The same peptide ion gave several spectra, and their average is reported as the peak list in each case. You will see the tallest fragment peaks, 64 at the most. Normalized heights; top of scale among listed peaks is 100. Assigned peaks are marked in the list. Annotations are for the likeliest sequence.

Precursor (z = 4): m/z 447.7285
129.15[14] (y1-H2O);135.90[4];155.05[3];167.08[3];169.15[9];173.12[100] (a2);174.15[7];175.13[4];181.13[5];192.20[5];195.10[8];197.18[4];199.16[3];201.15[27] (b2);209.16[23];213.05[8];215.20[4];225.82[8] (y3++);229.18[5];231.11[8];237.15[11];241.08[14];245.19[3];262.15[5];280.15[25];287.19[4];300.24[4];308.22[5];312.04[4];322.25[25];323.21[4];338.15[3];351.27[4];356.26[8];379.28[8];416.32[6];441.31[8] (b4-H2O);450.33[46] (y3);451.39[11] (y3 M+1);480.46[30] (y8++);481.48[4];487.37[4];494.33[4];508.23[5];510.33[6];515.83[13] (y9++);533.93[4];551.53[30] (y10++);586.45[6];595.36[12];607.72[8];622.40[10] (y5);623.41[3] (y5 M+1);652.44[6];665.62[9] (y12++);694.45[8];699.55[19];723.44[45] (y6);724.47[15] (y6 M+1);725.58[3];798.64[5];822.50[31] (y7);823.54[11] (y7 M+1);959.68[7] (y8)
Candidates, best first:
  SLEEDIAAHVTGDFRK (prob. 0.99)
Mods: none
Bond coverage: 9 of 15

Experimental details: Source organism: Zea mays. Ions fragmented via HCD. MS2 resolution: low (0.5 m/z tolerance).